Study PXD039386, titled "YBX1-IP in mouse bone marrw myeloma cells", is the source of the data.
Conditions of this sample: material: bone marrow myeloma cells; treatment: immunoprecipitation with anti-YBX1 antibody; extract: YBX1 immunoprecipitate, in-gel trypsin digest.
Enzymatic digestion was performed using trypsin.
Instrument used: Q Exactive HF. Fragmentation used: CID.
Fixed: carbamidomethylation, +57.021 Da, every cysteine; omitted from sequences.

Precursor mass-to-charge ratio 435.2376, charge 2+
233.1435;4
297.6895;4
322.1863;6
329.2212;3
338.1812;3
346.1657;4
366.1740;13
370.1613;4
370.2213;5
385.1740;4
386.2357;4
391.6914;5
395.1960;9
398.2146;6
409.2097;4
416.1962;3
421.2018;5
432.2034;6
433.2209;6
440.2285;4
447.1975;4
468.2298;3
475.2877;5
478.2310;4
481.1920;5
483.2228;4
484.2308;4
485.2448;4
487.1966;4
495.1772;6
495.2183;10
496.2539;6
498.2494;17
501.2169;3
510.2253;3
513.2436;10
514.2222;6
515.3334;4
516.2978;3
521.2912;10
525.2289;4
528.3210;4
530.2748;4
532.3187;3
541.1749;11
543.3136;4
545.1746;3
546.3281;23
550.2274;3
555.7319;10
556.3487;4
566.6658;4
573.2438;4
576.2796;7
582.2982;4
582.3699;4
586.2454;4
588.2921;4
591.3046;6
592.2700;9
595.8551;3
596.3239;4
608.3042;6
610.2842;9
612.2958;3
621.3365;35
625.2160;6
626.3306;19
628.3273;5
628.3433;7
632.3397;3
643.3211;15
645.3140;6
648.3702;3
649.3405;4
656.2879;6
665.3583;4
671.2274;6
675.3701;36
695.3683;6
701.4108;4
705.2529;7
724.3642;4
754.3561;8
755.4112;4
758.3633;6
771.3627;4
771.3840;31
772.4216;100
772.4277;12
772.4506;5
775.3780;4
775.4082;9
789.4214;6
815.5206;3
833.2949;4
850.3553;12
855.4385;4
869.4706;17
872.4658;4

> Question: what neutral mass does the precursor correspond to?
The value is 868.461 Da, the product of (m/z − 1.00728) and 2.

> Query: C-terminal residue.
K, that is, lysine.

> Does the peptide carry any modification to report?
No modification to report.

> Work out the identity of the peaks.
| m/z | ion |
|---|---|
| 385.1740 | internal PEAS |
| 395.1960 | b4 |
| 475.2877 | y4 |
| 528.3210 | y5-H2O |
| 546.3281 | y5 |
| 592.2700 | b6-H2O |
| 610.2842 | b6 |
| 675.3701 | y6 |
| 772.4216 | y7 |
| 869.4706 | p |

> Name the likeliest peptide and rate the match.
- PPEASQLK [almost certain]